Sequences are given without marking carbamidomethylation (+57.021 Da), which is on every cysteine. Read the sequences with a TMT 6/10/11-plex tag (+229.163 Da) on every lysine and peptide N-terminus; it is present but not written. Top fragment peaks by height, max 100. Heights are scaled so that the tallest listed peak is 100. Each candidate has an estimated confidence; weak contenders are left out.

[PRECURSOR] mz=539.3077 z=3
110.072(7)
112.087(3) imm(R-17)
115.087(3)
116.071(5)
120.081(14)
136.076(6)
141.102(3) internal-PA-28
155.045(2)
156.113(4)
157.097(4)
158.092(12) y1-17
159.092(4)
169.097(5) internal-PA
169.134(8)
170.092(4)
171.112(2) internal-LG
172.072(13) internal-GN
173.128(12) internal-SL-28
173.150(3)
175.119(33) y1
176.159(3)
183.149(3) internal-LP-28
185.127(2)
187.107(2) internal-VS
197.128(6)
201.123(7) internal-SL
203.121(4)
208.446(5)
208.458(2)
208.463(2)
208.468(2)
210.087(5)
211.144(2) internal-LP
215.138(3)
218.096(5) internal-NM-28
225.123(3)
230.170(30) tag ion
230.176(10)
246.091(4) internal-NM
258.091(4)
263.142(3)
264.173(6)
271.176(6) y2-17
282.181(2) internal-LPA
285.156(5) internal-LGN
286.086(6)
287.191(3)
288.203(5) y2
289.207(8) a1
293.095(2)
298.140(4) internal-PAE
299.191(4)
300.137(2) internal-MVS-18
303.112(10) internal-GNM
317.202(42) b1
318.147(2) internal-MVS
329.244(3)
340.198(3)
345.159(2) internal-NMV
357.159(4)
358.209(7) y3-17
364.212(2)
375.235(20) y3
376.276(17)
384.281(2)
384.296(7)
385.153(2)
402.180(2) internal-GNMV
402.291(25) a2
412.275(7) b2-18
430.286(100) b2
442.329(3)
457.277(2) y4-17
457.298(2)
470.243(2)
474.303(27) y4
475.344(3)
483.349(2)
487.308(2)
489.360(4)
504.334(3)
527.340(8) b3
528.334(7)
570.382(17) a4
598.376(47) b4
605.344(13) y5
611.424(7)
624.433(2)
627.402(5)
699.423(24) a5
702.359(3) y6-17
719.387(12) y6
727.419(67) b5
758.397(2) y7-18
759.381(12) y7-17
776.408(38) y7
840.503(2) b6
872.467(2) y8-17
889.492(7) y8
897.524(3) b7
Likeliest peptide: SLPAELGNMVSLR
Certainty: very strong
Molecular formula: C67[13C]4H123N18[15N]O21S
Calculated mass: 1614.8966 Da
Neutral mass: 1614.901 Da
Residues whose order the peaks leave open: none

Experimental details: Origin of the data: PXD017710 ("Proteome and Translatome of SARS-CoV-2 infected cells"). Sample source (organism): Homo sapiens. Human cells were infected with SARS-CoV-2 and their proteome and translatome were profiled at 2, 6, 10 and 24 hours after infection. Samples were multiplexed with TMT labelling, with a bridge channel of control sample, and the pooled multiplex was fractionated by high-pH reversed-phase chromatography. Sample details: run type: fraction series; material: cells; fraction: 6. Digestion was done with trypsin. The fragmentation method was HCD, and the measurements were made on Q Exactive HF.